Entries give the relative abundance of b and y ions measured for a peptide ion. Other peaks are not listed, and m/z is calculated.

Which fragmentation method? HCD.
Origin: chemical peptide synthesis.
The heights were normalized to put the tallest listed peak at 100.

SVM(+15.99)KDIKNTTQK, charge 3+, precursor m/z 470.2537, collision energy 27
147.113   6.0% = y1
187.108   15.6% = b2
275.171   2.5% = y2
296.158   1.0% = y5^2+
334.143   3.8% = b3
360.206   8.9% = y6^2+
376.219   2.9% = y3
409.726   1.5% = b7^2+
416.748   100.0% = y7^2+
462.238   3.0% = b4
466.747   2.4% = b8^2+
474.261   2.6% = y8^2+
477.267   6.3% = y4
538.309   8.2% = y9^2+
567.795   2.4% = b10^2+
577.265   51.8% = b5
591.310   30.2% = y5
611.827   60.7% = y10^2+
631.824   2.1% = b11^2+
661.361   3.9% = y11^2+
690.349   7.7% = b6
719.405   7.6% = y6
818.444   0.9% = b7
947.516   2.6% = y8

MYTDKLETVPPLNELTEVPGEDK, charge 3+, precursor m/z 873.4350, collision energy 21
545.257   19.6% = y5
589.792   2.6% = b10^2+
644.325   6.4% = y6
694.860   2.2% = b12^2+
752.365   2.5% = b6
769.391   95.8% = y14^2+
773.368   6.6% = y7
816.403   4.8% = b14^2+
874.415   100.0% = y8
982.455   3.2% = b8
987.499   3.5% = y9
1037.524   3.5% = b18^2+
1081.523   41.4% = b9
1116.542   2.2% = y10
1230.585   3.3% = y11
1440.722   3.1% = y13

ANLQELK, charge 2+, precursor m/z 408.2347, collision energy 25
147.113   100.0% = y1
186.087   51.7% = b2
260.197   37.1% = y2
299.171   22.5% = b3
389.239   20.5% = y3
517.298   28.8% = y4
630.382   75.3% = y5
744.425   25.8% = y6

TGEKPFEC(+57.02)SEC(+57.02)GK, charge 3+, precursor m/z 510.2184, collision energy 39
147.113   54.9% = y1
159.076   50.7% = b2
204.134   46.9% = y2
288.119   10.5% = b3
364.165   100.0% = y3
395.193   5.8% = b7^2+
416.214   11.9% = b4
493.208   17.4% = y4
557.221   15.5% = y9^2+
580.240   53.4% = y5
621.268   11.3% = y10^2+
660.335   11.2% = b6
740.270   42.7% = y6
789.378   7.6% = b7
869.313   20.5% = y7
1016.381   14.6% = y8
1113.434   40.2% = y9

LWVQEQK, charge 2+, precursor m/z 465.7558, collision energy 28
147.113   88.5% = y1
275.171   11.4% = y2
300.171   40.6% = b2
404.214   15.8% = y3
409.214   24.1% = y6^2+
532.273   32.1% = y4
631.341   100.0% = y5
817.420   35.7% = y6

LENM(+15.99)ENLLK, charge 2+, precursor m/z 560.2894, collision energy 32
147.113   68.0% = y1
243.134   79.9% = b2
244.166   17.2% = y4^2+
260.197   25.0% = y2
439.226   18.8% = y7^2+
487.324   18.1% = y4
616.366   28.4% = y5
763.402   25.5% = y6
877.445   100.0% = y7
1006.487   31.7% = y8

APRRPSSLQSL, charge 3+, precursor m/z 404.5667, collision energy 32
132.102   47.5% = y1
169.097   28.6% = b2
219.134   29.0% = y2
241.153   1.1% = b4^2+
325.198   2.1% = b3
333.196   1.2% = b6^2+
376.712   35.0% = b7^2+
433.254   74.5% = b8^2+
481.299   2.1% = b4
497.283   100.0% = b9^2+
540.799   32.4% = b10^2+
752.416   1.6% = b7
865.500   2.3% = b8

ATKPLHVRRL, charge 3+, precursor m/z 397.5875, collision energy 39
173.092   4.3% = b2
288.203   5.0% = y2
340.719   15.9% = y5^2+
397.261   8.7% = y6^2+
445.788   100.0% = y7^2+
509.835   15.9% = y8^2+
543.373   1.9% = y4
560.359   6.7% = y9^2+
680.431   5.9% = y5
793.516   2.8% = y6
890.568   4.9% = y7